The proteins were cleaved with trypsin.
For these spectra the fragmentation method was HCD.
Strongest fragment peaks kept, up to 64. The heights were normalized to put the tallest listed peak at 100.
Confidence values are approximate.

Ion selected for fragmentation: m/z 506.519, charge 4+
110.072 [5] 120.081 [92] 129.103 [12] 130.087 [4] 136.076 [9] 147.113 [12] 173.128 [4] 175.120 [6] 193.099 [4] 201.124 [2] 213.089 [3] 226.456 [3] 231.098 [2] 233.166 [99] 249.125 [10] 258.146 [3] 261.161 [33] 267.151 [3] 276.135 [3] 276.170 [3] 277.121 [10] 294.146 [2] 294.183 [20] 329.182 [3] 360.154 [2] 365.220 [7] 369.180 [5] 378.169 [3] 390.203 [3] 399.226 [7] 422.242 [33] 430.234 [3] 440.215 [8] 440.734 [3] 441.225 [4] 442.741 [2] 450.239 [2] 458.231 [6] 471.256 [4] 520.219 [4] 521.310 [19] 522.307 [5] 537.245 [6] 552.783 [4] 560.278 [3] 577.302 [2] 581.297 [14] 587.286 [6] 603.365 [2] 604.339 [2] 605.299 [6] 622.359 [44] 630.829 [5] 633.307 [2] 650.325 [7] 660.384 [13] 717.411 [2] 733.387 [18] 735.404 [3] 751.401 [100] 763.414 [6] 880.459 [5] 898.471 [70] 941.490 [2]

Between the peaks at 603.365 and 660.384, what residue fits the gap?
Measured gap 57.019 versus residue mass 57.021: a match to glycine (G).

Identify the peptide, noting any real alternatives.
QDHGVLLVGYGSHGFAPIR
ID confidence: very strong

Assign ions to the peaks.
mz,ion
120.08,immonium F
581.30,y11++
660.38,y6
136.08,immonium Y
399.23,y7++
650.33,b6
537.25,b5
763.41,b7
175.12,y1
605.30,b12-NH3++
110.07,immonium H
630.83,y12++
552.78,y10++
471.26,y9++
520.22,b5-NH3
735.40,y14-NH3++
276.14,int GFA
442.74,y8++
603.37,y5
633.31,b6-NH3
941.49,y9
Probable co-eluting peptide: IFETVGAFK, 2+, precursor 506.28. Ions: y1 147.11, b2 261.16, y2 294.18, y3 365.22, b3 390.20, y4 422.24, y5 521.31, y6 622.36, y7 751.40, y8 898.47